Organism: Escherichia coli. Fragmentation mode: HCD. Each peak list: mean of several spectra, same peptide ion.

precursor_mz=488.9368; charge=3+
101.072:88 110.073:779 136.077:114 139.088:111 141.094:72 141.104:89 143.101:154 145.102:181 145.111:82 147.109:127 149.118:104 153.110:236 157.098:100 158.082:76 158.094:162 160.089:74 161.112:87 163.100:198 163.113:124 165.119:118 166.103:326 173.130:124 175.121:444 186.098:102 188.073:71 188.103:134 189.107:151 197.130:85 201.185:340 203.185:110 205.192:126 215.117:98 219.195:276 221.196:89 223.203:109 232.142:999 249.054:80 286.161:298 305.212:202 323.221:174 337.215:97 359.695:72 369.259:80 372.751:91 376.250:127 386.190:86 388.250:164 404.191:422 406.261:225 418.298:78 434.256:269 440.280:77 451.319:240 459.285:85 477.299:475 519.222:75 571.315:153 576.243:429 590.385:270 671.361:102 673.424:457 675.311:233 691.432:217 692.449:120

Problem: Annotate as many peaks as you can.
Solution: 175.121 -> y1 | 232.142 -> y2 | 404.191 -> y4 | 519.222 -> y5 | 576.243 -> y6 | 675.311 -> y7 | 406.261 -> b1 | 477.299 -> b2 | 590.385 -> b3 | 691.432 -> b4 | 158.094 -> y1-NH3 | 215.117 -> y2-NH3 | 459.285 -> b2-H2O | 673.424 -> b4-H2O | 305.212 -> cleaved tag

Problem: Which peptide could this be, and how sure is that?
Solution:
#1 [iTRAQ8plex]-TALTVVGDGN[Deamidated]GR	0.99